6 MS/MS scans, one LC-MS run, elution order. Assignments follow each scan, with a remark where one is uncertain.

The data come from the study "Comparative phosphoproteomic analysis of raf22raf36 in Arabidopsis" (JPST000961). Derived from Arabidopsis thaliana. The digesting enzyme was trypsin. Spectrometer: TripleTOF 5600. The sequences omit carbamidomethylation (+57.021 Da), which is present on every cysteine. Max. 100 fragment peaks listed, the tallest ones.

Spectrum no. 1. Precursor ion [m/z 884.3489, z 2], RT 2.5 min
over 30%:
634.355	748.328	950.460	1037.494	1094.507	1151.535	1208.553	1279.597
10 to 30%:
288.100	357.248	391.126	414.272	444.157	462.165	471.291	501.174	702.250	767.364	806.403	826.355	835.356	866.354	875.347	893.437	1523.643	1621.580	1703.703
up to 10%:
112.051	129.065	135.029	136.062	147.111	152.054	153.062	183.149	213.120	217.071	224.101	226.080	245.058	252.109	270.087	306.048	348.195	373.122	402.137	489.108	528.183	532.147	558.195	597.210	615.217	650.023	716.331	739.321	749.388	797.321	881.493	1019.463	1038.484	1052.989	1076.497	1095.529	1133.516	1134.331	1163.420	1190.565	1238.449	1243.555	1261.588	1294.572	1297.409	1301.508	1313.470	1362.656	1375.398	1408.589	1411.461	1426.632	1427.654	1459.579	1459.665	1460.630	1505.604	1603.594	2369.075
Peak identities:
y14: 1208.553
y13: 1151.535
y10: 950.460
y12: 1094.507
y11: 1037.494
y6: 634.355
y17-H3PO4 2+: 748.328
y15: 1279.597
prec-H3PO4 2+: 835.356
prec-H2O 2+: 875.347
y8: 806.403
y5: 471.291
y9: 893.437
b4-H3PO4: 391.126
y4: 414.272
b18: 1621.580
y3: 357.248
b5-H3PO4: 462.165
y17 2+: 797.321
y16: 1426.632
y14-H2O: 1190.565
y7: 749.388
b13: 1134.331
y12-H2O: 1076.497
b14: 1297.409
internal-AG: 129.065
b4: 489.108
y1: 147.111
y13-H2O: 1133.516
y11-H2O: 1019.463
y15-H2O: 1261.588
b16-H3PO4: 1313.470
b16: 1411.461
b18-H2O: 1603.594
y16-H2O: 1408.589
Matches:
  SSS[Phospho]M[Oxidation]AGGGSGSGDYGGPIK, highly likely

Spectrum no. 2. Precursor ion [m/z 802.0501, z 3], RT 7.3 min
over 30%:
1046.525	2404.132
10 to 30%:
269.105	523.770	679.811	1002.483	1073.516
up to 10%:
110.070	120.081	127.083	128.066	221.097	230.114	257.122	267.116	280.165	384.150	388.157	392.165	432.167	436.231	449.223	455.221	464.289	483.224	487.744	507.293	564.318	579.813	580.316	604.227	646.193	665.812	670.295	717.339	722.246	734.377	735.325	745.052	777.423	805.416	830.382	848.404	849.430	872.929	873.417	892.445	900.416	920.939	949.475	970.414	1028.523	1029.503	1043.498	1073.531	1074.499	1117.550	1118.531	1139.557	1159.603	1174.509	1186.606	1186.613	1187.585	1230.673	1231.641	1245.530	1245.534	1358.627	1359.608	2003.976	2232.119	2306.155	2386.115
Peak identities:
b10: 1046.525
prec: 2404.132
y11 2+: 679.811
y11: 1358.627
b11: 1159.603
b10-NH3: 1029.503
b17 2+: 949.475
b10-H2O: 1028.523
y10: 1245.534
b16 2+: 920.939
Matches:
  ITM[Oxidation]QILGSEGLKQT[Phospho]MLGNMDK, about even

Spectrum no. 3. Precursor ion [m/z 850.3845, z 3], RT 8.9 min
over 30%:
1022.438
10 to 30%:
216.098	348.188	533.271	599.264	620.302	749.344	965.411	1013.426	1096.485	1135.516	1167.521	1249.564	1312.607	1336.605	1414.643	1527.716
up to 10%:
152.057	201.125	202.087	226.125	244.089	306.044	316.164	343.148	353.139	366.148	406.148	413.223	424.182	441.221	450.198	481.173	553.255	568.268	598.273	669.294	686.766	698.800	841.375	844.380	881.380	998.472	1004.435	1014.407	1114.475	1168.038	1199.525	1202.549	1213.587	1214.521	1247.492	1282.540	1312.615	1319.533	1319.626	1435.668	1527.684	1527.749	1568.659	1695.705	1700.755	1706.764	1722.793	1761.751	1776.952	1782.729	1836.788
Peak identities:
y11: 1022.438
b12: 1013.426
y8: 749.344
y26 2+: 1167.521
y10: 965.411
y14: 1336.605
b17: 1527.716
y4: 348.188
y13: 1249.564
b16: 1414.643
b2: 216.098
y6: 533.271
y12: 1135.516
y7: 620.302
b13-H2O: 1096.485
b4-NH3: 353.139
prec-H2O 3+: 844.380
b13: 1114.475
b5-NH3: 424.182
y11-H2O: 1004.435
internal-TV: 201.125
y12 2+: 568.268
y15: 1435.668
y19: 1836.788
y18: 1722.793
Matches:
  TNPGASAGGNGETVSNIGDTESNAGGSK, almost certain

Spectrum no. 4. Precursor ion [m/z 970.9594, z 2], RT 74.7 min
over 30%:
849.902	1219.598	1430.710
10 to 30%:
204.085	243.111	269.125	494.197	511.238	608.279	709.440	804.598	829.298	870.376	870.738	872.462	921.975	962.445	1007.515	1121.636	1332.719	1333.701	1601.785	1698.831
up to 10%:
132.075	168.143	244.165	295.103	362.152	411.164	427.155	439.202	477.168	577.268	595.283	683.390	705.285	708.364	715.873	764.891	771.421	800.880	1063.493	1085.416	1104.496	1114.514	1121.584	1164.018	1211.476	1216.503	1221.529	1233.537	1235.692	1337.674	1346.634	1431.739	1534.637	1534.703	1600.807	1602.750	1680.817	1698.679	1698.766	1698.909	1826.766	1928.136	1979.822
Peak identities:
y13: 1430.710
y16 2+: 849.902
y11: 1219.598
prec-H3PO4 2+: 921.975
y13-H3PO4: 1332.719
internal-PGN: 269.125
y11-H3PO4: 1121.636
y15: 1601.785
y16: 1698.831
prec-NH3 2+: 962.445
b6: 608.279
y9: 1007.515
b2: 243.111
b5-NH3: 494.197
b12-NH3: 1216.503
y2: 244.165
y3: 411.164
y5-H2O: 577.268
y5: 595.283
b7-NH3: 705.285
y6: 708.364
b12: 1233.537
b13: 1346.634
y16-H3PO4: 1600.807
y16-H2O: 1680.817
Matches:
  NQPGNPNPDAEVIALS[Phospho]PK, almost certain

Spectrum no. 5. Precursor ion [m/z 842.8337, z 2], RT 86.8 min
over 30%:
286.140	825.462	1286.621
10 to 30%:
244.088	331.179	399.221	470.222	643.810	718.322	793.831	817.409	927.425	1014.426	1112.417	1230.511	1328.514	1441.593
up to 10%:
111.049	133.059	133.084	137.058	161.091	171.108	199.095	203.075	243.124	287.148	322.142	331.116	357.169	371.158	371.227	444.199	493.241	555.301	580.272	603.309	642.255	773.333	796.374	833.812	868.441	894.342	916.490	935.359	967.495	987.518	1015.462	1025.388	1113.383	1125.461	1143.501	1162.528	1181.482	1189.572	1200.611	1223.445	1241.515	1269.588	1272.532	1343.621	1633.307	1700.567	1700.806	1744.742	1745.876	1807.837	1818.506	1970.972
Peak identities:
y11-H3PO4: 1230.511
y11: 1328.514
y9-H3PO4: 1014.426
prec-H3PO4 2+: 793.831
y9: 1112.417
y12: 1441.593
y4: 493.241
y10-H3PO4: 1143.501
y5: 580.272
y7-H3PO4: 796.374
prec-H2O 2+: 833.812
y10-H2O: 1223.445
y7: 894.342
internal-FSS: 322.142
y8: 1025.388
b11-H3PO4: 1181.482
y12-H3PO4: 1343.621
Matches:
  DQLSESMS[Phospho]FSSQMK, highly likely
  DQLSESMSFS[Phospho]SQMK, less likely

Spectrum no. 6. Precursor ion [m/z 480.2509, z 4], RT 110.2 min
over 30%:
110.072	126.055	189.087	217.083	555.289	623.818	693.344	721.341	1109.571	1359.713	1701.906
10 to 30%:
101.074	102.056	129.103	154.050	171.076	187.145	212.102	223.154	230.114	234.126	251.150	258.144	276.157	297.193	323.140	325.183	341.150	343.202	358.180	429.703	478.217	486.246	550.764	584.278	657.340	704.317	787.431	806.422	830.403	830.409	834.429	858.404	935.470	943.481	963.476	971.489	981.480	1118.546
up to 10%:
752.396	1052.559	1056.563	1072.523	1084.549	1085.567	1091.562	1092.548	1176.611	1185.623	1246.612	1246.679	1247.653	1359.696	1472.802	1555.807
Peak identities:
imm(H): 110.072
y11 2+: 623.818
a2: 189.087
y16: 1701.906
y10: 1109.571
y10 2+: 555.289
y12: 1359.713
b2: 217.083
internal-GAT: 230.114
internal-LH: 251.150
internal-GAT-H2O: 212.102
y1-H2O: 129.103
y14 2+: 787.431
y2-H2O: 258.144
internal-LH-CO: 223.154
imm(E): 102.056
y2: 276.157
y6: 752.396
y10-NH3: 1092.548
y13: 1472.802
y9: 1052.559
y11: 1246.612
y10-H2O: 1091.562
Matches:
  SEGATILHGGSRPEHLEK, almost certain